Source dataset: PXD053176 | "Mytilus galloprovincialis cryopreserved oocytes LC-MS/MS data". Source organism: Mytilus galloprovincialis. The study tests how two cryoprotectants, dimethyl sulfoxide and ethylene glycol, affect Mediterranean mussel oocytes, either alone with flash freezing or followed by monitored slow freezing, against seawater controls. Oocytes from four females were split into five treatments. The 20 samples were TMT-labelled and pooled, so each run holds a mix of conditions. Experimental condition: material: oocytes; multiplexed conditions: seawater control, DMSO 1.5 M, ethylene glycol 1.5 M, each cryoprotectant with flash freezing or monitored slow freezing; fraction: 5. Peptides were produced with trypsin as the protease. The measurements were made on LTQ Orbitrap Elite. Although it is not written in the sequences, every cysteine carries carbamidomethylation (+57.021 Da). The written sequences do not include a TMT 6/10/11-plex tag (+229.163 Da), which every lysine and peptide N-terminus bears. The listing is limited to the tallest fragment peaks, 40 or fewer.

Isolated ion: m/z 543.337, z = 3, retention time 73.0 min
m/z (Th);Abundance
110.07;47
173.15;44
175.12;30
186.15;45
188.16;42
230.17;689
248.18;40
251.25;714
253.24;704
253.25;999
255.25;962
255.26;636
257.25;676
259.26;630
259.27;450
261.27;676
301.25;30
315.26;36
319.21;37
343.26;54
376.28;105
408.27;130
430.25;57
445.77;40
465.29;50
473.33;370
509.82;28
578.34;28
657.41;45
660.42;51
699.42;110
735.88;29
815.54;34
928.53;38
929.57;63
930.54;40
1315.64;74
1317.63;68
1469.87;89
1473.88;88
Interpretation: LKDNPEPK (fairly high)
PTMs: only the fixed ones
Calculated monoisotopic mass: 1626.9913 Da
Stretches of unproven order: K2-D3, P5-E6
Matched peaks: 230.17: intact tag, 473.33: y2, 408.27: b3^2, 699.42: y4, 376.28: y1, 343.26: b1, 465.29: b4^2, 315.26: a1, 815.54: b3, 578.34: b6^2